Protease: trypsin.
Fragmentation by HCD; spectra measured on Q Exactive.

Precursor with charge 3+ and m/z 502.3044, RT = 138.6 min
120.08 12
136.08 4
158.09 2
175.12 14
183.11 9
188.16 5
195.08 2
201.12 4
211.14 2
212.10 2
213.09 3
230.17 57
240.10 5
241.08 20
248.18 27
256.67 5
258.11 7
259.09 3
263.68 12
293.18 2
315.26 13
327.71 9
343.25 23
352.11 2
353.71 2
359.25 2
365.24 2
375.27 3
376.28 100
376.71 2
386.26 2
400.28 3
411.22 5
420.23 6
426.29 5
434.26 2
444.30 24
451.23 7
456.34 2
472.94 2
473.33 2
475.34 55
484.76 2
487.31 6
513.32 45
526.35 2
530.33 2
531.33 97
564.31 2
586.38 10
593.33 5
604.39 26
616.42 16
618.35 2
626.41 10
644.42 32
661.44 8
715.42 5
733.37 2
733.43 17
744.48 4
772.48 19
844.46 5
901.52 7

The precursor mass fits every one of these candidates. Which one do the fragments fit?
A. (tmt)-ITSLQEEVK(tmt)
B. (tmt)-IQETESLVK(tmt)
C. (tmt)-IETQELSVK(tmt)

(tmt)-ITSLQEEVK(tmt) (A).

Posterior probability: 99%
Peak annotations:
376.28 y1
475.34 y2
604.39 y3
733.43 y4
343.25 b1
444.30 b2
531.33 b3
644.42 b4
772.48 b5
901.52 b6
359.25 y1-NH3
586.38 y3-H2O
715.42 y4-H2O
844.46 y5-NH3
426.29 b2-H2O
513.32 b3-H2O
626.41 b4-H2O
315.26 a1
616.42 a4
744.48 a5
183.11 int SL-H2O
201.12 int SL
240.10 int QE-H2O
241.08 int EE-H2O
258.11 int QE
259.09 int EE
230.17 whole tag